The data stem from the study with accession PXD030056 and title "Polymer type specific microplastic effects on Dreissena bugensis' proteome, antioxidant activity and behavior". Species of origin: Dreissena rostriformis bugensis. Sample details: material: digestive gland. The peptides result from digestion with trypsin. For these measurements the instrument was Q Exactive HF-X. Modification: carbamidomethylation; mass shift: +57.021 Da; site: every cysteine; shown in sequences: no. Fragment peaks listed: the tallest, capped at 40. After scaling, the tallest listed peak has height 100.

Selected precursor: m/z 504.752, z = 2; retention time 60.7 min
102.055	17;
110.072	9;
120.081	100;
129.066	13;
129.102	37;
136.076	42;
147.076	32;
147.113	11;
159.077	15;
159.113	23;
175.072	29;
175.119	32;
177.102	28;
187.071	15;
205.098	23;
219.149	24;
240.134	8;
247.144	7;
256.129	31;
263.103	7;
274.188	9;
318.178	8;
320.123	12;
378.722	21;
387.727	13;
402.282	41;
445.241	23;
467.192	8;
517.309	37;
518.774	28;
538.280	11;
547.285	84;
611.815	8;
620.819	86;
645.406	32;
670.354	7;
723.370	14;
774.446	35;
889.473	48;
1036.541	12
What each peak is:
147.113	y1 +K
318.178	y3 +NG
723.370	y6 +YEL
187.071	b2 +DA
129.102	y1-18
159.077	a2
102.055	immonium E
136.076	immonium Y
Candidate: DAVYELNGK
Confidence: 65%
Precursor neutral mass: 1007.489 Da